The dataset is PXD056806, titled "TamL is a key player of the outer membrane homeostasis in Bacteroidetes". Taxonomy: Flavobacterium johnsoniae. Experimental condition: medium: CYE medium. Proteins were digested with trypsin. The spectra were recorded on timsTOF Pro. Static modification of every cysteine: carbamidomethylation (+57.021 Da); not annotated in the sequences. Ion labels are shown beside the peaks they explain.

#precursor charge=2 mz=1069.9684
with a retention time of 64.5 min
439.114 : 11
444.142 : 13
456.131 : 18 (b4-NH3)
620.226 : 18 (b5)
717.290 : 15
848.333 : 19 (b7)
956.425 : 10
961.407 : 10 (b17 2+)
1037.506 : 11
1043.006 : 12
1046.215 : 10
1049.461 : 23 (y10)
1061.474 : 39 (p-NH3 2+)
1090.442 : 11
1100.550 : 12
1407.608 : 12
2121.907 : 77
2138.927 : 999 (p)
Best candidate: NNEDFLDEIGDSHFSSNAK - possible, 60%; alternatively something unlisted - possible, 40%
Precursor neutral mass: 2137.922 Da